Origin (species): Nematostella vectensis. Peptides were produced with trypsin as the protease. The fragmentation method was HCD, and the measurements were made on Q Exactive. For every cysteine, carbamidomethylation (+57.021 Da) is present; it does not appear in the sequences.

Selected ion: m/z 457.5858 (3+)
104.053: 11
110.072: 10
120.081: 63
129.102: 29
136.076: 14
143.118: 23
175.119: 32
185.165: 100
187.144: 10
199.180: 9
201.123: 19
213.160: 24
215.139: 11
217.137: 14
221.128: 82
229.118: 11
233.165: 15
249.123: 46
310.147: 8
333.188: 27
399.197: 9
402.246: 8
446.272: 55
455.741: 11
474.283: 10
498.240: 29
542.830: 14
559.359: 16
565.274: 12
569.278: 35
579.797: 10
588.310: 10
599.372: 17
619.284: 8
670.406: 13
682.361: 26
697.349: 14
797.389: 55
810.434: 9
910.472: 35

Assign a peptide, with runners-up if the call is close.
* VITFIDLAGHER [99%]

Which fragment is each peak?
110.072  immonium H
120.081  immonium F
175.119  y1
185.165  a2
187.144  internal IT-28
201.123  internal ID-28
213.160  b2
215.139  internal IT
221.128  internal TF-28
229.118  internal ID
249.123  internal TF
399.197  y7^2+
455.741  y8^2+
498.240  y4
569.278  y5
579.797  y10^2+
682.361  y6
797.389  y7
910.472  y8

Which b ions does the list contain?
b2.

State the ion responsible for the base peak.
The peak at m/z 185.165 is the ion a2, which here means the first 2 residues (VI), charge 1+, minus CO.